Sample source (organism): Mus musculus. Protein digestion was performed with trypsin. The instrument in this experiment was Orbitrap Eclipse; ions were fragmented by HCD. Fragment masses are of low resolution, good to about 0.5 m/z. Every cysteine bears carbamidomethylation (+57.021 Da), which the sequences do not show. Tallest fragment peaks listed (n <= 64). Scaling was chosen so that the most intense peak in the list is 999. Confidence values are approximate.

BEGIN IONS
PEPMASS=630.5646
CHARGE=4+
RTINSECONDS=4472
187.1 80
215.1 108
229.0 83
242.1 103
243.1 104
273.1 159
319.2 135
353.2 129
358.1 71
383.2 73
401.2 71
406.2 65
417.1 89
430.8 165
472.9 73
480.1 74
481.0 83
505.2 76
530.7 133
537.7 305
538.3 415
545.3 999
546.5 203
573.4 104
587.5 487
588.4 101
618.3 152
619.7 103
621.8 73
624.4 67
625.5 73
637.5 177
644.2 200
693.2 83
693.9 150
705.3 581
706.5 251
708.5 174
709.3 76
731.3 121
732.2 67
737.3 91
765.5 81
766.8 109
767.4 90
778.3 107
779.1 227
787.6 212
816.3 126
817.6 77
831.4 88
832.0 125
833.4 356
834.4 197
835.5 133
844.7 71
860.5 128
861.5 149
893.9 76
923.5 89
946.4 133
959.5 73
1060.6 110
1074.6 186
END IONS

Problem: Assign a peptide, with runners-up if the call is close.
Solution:
1. MHHVLLEVDVLEGTLQCPESGR (confidence 0.99)

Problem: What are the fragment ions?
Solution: y(3)+ +SGR at 319.2 | y(5)+ +PE at 545.3 | y(6)+ +C at 705.3 | y(6)++ at 353.2 | y(7)+ +Q at 833.4 | y(8)+ +L at 946.4 | b(3)+ +MHH at 406.2 | b(4)+ +V at 505.2 | b(5)+ +L at 618.3 | b(6)+ +L at 731.3 | b(7)+ +E at 860.5 | b(7)++ at 430.8 | b(8)+ +V at 959.5 | b(9)+ +D at 1074.6 | b(9)++ at 537.7 | b(10)++ +V at 587.5 | b(11)++ +L at 644.2 | b(12)++ +E at 708.5 | b(14)++ +GT at 787.6 | y(2)-NH3+ at 215.1 | y(5)+ M+1 at 546.5 | y(6)+ M+1 at 706.5 | b(6)+ M+1 at 732.2 | y(7)+ M+1 at 834.4

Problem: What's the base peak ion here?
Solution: What appears at m/z 545.3 is y(5)+, namely the last 5 residues (PESGR), charge 1+.

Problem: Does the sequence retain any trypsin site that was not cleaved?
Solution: None.

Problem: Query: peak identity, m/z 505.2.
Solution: The identity of the m/z 505.2 peak is b(4)+: the first 4 residues (MHHV), charge 1+.

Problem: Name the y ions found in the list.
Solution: y3, y5, y6, y7 and y8.